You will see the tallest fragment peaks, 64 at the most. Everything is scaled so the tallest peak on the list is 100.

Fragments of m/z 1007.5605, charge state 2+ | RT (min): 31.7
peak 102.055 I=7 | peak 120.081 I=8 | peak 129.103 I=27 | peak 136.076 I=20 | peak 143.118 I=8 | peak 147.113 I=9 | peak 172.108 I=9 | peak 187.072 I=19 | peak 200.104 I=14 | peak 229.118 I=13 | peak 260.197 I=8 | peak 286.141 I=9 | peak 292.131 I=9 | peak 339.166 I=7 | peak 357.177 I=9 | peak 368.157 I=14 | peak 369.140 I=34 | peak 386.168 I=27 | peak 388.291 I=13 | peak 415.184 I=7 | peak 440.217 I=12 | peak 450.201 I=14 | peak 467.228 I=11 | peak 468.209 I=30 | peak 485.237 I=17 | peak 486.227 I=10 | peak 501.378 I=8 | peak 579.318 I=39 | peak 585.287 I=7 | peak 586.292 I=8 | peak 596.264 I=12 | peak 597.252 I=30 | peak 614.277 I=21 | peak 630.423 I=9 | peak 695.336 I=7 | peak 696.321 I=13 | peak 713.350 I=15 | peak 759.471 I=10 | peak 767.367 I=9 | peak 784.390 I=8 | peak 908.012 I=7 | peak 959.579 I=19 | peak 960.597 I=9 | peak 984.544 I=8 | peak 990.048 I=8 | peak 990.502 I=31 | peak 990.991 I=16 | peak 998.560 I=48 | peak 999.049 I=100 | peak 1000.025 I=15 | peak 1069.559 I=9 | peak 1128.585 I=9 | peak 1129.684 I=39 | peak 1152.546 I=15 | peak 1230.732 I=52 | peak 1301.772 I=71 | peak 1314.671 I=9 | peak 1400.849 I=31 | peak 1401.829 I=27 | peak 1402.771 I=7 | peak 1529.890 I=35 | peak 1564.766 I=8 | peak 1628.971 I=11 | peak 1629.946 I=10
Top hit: QAGEVEVATGLTVEELKLK
Estimated confidence: 50%
Other possibilities: QAGEVEVATGLTVEEIKLK - 50%
These differ only by I and L, which have the same mass.
Precursor neutral mass: 2013.106 Da
Fragment ions for the first candidate: 102.055: immonium E | 129.103: y1-H2O | 147.113: y1 | 172.108: a2 | 187.072: internal GE | 200.104: b2 | 229.118: internal EV | 260.197: y2 | 286.141: internal GEV | 357.177: internal AGEV | 368.157: b4-H2O | 369.140: b4-NH3 | 386.168: b4 | 388.291: y3 | 415.184: internal GEVE | 467.228: b5-H2O | 468.209: b5-NH3 | 485.237: b5 | 501.378: y4 | 596.264: b6-H2O | 597.252: b6-NH3 | 614.277: b6 | 630.423: y5 | 695.336: b7-H2O | 696.321: b7-NH3 | 713.350: b7 | 759.471: y6 | 767.367: b8-NH3 | 784.390: b8 | 908.012: y17^2 | 959.579: y8 | 998.560: prec-H2O^2 | 999.049: prec-NH3^2 | 1129.684: y10 | 1230.732: y11 | 1301.772: y12 | 1400.849: y13 | 1529.890: y14 | 1628.971: y15

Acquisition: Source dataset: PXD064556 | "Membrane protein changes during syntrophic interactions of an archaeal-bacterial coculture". The study covers Nitratidesulfovibrio vulgaris str. Hildenborough and Methanococcus maripaludis S2. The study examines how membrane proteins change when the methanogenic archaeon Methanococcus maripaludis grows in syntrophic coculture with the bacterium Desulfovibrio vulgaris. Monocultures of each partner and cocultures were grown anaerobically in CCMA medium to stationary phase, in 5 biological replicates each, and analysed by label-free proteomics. The sample: treatment: monoculture; material: whole cells; medium: CCMA medium, anaerobic, 37 °C; time: stationary phase. The protease used was trypsin. These are HCD spectra acquired on Orbitrap Exploris 480.